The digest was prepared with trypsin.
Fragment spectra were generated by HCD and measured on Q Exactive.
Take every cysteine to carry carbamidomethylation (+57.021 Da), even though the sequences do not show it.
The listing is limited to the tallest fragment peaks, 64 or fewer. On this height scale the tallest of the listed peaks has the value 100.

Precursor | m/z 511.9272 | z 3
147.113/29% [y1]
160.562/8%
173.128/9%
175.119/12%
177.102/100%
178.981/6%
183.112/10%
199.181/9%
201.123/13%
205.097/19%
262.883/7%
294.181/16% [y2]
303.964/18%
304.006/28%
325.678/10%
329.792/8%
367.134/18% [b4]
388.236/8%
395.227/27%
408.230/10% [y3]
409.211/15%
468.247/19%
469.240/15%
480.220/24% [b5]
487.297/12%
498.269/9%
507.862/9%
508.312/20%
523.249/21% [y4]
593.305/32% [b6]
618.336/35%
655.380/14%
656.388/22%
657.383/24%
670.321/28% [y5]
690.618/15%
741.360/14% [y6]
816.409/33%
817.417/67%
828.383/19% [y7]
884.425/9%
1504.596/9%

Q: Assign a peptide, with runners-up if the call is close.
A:
1. GGHDIILSAFDNFK (99%)

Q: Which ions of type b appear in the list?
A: b4, b5 and b6.

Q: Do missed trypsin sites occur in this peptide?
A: None were missed.